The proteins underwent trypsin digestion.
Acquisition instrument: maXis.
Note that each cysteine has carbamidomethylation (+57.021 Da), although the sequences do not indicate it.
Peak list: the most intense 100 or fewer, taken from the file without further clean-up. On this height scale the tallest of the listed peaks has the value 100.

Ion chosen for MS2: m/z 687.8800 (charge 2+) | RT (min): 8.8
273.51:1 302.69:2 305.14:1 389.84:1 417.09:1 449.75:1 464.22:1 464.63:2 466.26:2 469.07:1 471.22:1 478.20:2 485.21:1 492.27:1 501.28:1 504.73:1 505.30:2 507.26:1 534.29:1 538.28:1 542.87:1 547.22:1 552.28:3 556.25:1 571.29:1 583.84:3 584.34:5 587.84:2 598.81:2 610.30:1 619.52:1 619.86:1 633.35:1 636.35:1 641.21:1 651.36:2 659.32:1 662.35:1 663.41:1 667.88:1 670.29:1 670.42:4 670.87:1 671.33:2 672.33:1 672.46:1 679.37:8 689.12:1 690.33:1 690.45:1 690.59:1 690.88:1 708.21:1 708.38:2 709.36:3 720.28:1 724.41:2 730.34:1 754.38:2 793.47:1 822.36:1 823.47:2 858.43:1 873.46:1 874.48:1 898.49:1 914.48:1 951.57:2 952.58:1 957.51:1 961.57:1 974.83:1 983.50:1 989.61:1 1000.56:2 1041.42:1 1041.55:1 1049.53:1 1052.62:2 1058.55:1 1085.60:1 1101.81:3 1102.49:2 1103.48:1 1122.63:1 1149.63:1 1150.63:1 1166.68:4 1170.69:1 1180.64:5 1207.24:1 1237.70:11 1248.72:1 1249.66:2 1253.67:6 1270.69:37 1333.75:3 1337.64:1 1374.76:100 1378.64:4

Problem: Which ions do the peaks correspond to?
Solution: 724.41 = y6, 823.47 = y7 +V, 951.57 = y8 +K, 1052.62 = y9 +T, 1166.68 = y10 +N, 583.84 = y10^2, 1237.70 = y11 +A, 552.28 = b5, 651.36 = b6 +V, 708.38 = b7 +G, 1149.63 = y10-NH3, 305.14 = b3-H2O, 633.35 = b6-H2O, 679.37 = p-NH3^2, 1374.76 = p, 952.58 = y8+i, 1150.63 = y10-NH3+i

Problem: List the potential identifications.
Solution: HANTKVGLEHLR 90%